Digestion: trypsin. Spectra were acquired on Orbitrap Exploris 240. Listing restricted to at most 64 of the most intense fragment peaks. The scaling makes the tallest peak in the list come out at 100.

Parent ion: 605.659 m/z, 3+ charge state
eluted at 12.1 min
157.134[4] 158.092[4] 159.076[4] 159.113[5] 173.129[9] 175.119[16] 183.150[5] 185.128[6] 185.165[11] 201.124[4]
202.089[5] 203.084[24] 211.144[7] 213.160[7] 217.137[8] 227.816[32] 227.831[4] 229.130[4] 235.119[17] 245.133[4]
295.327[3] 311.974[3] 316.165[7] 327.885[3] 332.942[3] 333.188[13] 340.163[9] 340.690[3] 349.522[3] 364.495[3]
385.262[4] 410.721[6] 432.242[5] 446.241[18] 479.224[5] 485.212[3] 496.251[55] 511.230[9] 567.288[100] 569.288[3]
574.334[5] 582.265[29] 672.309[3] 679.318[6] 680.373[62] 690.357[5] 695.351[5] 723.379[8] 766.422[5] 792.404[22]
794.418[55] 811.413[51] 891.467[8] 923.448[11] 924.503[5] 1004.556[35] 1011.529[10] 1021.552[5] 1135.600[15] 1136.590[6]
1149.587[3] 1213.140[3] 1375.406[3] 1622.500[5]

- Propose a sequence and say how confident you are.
  LVPHFEAPIMLAYSAR
Reliability: very high, 99%

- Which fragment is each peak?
  157.134 internal LA-CO; 158.092 y(1)-NH3; 159.076 internal SA; 175.119 y(1); 183.150 internal PI-CO; 185.128 internal LA; 185.165 a(2); 211.144 internal PI; 213.160 b(2); 217.137 internal IM-CO; 229.130 y(2)-NH3; 235.119 internal PH; 245.133 internal IM; 316.165 y(3)-NH3; 333.188 y(3); 340.690 y(6)++; 446.241 b(8)++; 479.224 y(4)-NH3; 485.212 internal HFEA; 496.251 y(4); 511.230 internal PHFE; 567.288 y(5); 582.265 internal PHFEA; 679.318 internal PHFEAP; 680.373 y(6); 723.379 b(6); 766.422 a(7); 794.418 b(7); 811.413 y(7); 891.467 b(8); 924.503 y(8); 1004.556 b(9); 1021.552 y(9); 1135.600 b(10)

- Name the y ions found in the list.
  y1, y3, y4, y5, y6, y7, y8 and y9.

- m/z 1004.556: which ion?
  At m/z 1004.556 the ion is b(9), which denotes the first 9 residues (LVPHFEAPI), charge 1+.

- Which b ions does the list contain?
  b2, b6, b7, b8, b9 and b10.

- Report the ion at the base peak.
  The peak at m/z 567.288 belongs to y(5), i.e. the last 5 residues (AYSAR), charge 1+.